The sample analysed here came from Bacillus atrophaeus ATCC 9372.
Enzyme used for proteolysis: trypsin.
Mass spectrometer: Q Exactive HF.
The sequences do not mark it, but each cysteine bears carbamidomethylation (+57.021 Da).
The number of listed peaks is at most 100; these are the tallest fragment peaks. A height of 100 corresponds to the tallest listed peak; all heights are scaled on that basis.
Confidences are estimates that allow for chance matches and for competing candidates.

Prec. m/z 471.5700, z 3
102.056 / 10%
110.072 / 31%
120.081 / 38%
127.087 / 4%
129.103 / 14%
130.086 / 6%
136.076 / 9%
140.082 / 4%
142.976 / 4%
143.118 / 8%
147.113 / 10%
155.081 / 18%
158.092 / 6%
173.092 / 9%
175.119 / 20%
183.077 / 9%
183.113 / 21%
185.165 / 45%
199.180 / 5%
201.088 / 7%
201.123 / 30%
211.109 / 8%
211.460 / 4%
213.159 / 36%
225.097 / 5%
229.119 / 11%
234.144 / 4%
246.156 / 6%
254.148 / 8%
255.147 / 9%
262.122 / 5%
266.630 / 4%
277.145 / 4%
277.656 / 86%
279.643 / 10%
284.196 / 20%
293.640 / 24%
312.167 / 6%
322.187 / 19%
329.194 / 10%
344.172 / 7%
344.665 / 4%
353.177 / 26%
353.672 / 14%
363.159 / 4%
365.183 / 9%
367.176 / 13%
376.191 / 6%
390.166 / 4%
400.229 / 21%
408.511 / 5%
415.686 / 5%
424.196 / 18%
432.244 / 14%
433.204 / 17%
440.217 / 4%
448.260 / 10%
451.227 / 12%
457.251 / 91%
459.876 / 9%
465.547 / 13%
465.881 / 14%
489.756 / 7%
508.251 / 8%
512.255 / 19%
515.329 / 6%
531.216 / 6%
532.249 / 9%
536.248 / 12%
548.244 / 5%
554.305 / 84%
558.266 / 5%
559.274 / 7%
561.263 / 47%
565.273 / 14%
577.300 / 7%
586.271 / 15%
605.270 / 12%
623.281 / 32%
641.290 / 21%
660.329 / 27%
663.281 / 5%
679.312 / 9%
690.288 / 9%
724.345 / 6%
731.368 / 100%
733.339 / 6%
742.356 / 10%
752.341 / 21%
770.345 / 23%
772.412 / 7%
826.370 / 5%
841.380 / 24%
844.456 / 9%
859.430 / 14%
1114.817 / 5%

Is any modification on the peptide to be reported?
None to report.

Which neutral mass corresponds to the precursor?
Mass (neutral) 1411.688 Da, computed as (m/z − 1.00728) × 3.

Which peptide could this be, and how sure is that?
#1 EVSTHSFAPGAGPR: almost certain, 99%

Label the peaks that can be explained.
102.056: a1 | 110.072: immonium H | 120.081: immonium F | 127.087: int(PG-CO) | 155.081: int(PG) | 158.092: y1-NH3 | 175.119: y1 | 201.123: a2 | 211.109: b2-H2O | 225.097: int(HS) | 229.119: b2 | 255.147: y2-NH3 | 277.656: y6(2+) | 312.167: y3-NH3 | 329.194: y3 | 400.229: y4 | 457.251: y5 | 536.248: b5-H2O | 554.305: y6 | 623.281: b6-H2O | 641.290: b6 | 770.345: b7-H2O | 772.412: y8 | 841.380: b8-H2O
Likely interfering peptide: VLAVGEEAR (2+, m/z 472.26): 213.159: b2 | 246.156: y2 | 284.196: b3 | 561.263: y5 | 660.329: y6 | 731.368: y7 | 844.456: y8